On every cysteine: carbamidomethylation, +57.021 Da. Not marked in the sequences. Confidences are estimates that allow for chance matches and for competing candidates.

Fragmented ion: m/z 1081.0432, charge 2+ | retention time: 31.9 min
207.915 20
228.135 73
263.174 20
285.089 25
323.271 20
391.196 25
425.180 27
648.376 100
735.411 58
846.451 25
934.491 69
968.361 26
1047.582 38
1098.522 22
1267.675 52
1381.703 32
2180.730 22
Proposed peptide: INYFNQNGYLAQSPQLYK (90%)
Modifications: none; Formula: C100H145N25O29; Calculated monoisotopic mass: 2160.0640 Da; Mass error: +3.6 ppm; Observed mass: 2160.072 Da; Order not shown by the fragments: I1-N2, F4-Q6, G8-Y9, A11-Q12, P14-K18
Explained peaks: 648.38 y5+, 735.41 y6+, 934.49 y8+, 1047.58 y9+, 1267.68 y11+, 1381.70 y12+, 228.14 b2+, 391.20 b3+, 846.45 y7-NH3+, 425.18 internal NYF

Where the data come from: The sample: organism: Plasmodium falciparum; strain: NF54; extract: streptavidin pull-down of biotinylated proteins; method: nanoLC-MS/MS Orbitrap Exploris 480 DDA positive mode. Digested with trypsin. The fragments were produced by HCD.